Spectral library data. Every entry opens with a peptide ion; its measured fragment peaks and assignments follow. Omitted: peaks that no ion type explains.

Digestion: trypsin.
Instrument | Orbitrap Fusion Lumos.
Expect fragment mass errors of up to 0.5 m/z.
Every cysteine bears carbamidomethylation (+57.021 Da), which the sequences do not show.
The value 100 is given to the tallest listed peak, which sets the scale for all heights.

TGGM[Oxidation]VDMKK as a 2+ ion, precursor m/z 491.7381
<pre>
129.1;100 <y1-H2O>
131.1;64 <a2>
141.0;12 <b2-H2O>
147.2;52 <y1>
159.1;46 <b2>
198.1;34 <b3-H2O>
216.1;37 <b3>
275.1;53 <y2>
363.0;35 <b4>
406.1;70 <y3>
482.9;45 <precursor-H2O++>
521.4;36 <y4>
577.4;40 <b6>
620.4;83 <y5>
824.3;62 <y7>
</pre>
Posterior probability: 99%

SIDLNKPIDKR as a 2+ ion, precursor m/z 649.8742
<pre>
158.1;2 <y1-NH3>
173.1;50 <a2>
175.1;25 <y1>
201.1;18 <b2>
303.3;100 <y2>
316.2;55 <b3>
401.2;9 <a4 or y3-NH3>
411.3;4 <b4-H2O>
429.2;14 <b4>
430.1;3 <b4 13C>
492.3;19 <y8++>
549.9;22 <y9++>
610.4;5 <y5-H2O>
628.4;72 <y5>
654.2;5 <b6-NH3>
671.3;5 <b6>
756.4;26 <y6>
870.5;26 <y7>
996.5;4 <b9>
</pre>
Posterior probability: 99%

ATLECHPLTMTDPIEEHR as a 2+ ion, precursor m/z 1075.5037
<pre>
110.1;23 <immonium H>
155.1;3 <b2-H2O>
175.1;15 <y1>
268.2;15 <b3-H2O>
312.2;24 <y2>
415.2;9 <b4>
424.2;3 <y3-NH3>
441.2;10 <y3>
557.1;4 <b5-H2O>
666.2;4 <y5-NH3>
684.3;23 <a6>
712.2;16 <b6>
713.3;8 <b6 13C>
780.4;100 <y6>
781.3;52 <y6 13C>
809.3;2 <b7>
895.4;4 <y7>
</pre>
Posterior probability: 99%

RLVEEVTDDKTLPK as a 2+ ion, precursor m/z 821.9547
<pre>
129.0;21 <a1 or y1-H2O>
147.2;16 <y1>
226.2;17 <y2-H2O>
244.2;100 <y2>
357.4;10 <y3>
369.3;3 <b3>
458.3;5 <y4>
498.3;6 <b4>
568.4;3 <y5-H2O>
586.3;8 <y5>
610.1;4 <b5-NH3>
627.2;11 <b5>
634.9;21 <b11-H2O++>
643.8;20 <b11++>
691.4;11 <b12-H2O++>
700.3;8 <b12++>
726.4;17 <b6>
813.2;10 <precursor-H2O++>
827.4;6 <b7>
925.5;3 <b8-NH3>
942.3;14 <b8>
1057.4;5 <b9>
1399.7;5 <b12>
</pre>
Posterior probability: 99%

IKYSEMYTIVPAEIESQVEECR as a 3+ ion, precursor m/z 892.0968
<pre>
136.1;18 <immonium Y>
175.1;36 <y1>
335.1;56 <y2>
405.3;30 <b3>
464.2;55 <y3>
465.2;18 <y3 13C>
593.2;91 <y4>
594.4;41 <y4 13C>
675.2;18 <y11++ or y5-NH3>
692.2;52 <y5>
724.0;28 <y12++>
752.2;20 <b6>
802.4;16 <y6-H2O>
803.3;26 <y6-NH3>
820.4;26 <y6 or b14++>
907.4;100 <y7>
908.4;38 <y7 13C>
915.4;26 <b7>
1349.6;15 <y11>
1446.5;19 <y12>
</pre>
Posterior probability: 98%